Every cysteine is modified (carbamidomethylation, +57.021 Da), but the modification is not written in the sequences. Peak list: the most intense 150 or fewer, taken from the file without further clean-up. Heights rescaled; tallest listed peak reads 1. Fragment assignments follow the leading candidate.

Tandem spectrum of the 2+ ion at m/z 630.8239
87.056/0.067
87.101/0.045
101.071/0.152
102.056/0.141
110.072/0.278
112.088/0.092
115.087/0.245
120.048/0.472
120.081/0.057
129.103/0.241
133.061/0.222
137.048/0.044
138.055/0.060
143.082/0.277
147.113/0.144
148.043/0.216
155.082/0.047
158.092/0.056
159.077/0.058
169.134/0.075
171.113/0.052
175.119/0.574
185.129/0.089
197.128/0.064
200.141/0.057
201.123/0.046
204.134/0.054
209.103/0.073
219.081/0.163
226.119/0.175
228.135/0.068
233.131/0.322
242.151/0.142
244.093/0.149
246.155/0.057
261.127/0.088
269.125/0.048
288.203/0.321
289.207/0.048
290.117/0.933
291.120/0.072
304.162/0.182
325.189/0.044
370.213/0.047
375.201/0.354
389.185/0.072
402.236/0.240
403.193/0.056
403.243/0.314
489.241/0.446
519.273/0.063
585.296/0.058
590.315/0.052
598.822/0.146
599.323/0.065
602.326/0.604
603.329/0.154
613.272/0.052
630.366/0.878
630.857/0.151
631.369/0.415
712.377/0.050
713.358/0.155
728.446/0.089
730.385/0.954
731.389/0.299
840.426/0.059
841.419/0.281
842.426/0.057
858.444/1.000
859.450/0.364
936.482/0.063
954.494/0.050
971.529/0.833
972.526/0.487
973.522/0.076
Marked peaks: 175.119: y1, 304.162: y2, 375.201: y3, 489.241: y4, 602.326: y5, 730.385: y6, 858.444: y7, 971.529: y8, 143.082: b2, 290.117: b3, 158.092: y1-NH3, 585.296: y5-NH3, 712.377: y6-H2O, 713.358: y6-NH3, 840.426: y7-H2O, 841.419: y7-NH3, 954.494: y8-NH3, 226.119: b3-CH4SO, 115.087: a2, 598.822: prec-CH4SO^2, 200.141: LN-CO internal, 219.081: AM[+15.9949] internal, 228.135: LN internal, 233.131: M[+15.9949]L-CO internal, 242.151: LQ internal, 261.127: M[+15.9949]L internal, 389.185: M[+15.9949]LQ internal, 87.056: imm(N), 101.071: imm(Q), 102.056: imm(E), 112.088: imm(R-NH3), 291.120: b3 isotope, 599.323: prec-CH4SO^2 isotope, 603.329: y5 isotope, 731.389: y6 isotope, 842.426: y7-NH3 isotope, 859.450: y7 isotope, 972.526: y8 isotope, 973.522: y8 2nd isotope
Ranked matches:
1) AAM[+15.9949]LQQLNAER 99%
Modified residues: oxidation on M3; Calculated mass: 1259.6292 Da; Explained intensity: 66%; Cleavages seen: 9 of 10; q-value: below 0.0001; Protein: SPFH domain, Band 7 family protein (Pden_0057, A1AY30); Protein positions: 180-190; Species: Paracoccus denitrificans

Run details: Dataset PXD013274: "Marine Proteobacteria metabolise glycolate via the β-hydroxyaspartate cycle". This sample is of Paracoccus denitrificans PD1222 origin. The sample: strain: PD1222; material: cells; time: mid-exponential phase; extract: SDS lysate, tryptic peptides (SP3). The proteins underwent trypsin digestion. Source instrument: Q Exactive.